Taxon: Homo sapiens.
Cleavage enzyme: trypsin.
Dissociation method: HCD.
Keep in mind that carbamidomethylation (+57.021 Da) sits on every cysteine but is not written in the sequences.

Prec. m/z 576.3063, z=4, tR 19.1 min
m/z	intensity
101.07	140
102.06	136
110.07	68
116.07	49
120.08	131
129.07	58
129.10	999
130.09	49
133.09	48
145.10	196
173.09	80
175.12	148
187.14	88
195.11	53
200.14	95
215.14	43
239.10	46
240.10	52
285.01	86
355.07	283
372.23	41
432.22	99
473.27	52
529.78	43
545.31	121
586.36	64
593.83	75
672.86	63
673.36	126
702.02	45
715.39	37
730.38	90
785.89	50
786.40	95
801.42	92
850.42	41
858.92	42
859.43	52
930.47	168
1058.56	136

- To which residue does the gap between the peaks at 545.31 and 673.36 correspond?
  The spacing of 128.05 matches glutamine (Q), whose residue mass is 128.06.

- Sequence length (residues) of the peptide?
  It contains 20 residues.

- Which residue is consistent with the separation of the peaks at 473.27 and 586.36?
  A gap of 113.09 fits leucine or isoleucine (L/I), residue mass 113.08.

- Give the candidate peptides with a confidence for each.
  TAKATLEQDSAKKEQQLQER (secure, 99%)

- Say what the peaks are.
  y1 = 175.12, y3 = 432.22, y4 = 545.31, y5 = 673.36, y6 = 801.42, y7 = 930.47, y8 = 1058.56, y8 2+ = 529.78, y9 2+ = 593.83, y11 2+ = 672.86, y12 2+ = 730.38, y14 2+ = 858.92, b2 = 173.09, b4 = 372.23, b5 = 473.27, b6 = 586.36, y13-NH3 2+ = 785.89, y14-NH3 2+ = 850.42, a2 = 145.10, TL-CO internal = 187.14, AK internal = 200.14, TL internal = 215.14, imm Q = 101.07, imm E = 102.06, y13-NH3 2+ isotope = 786.40, y14 2+ isotope = 859.43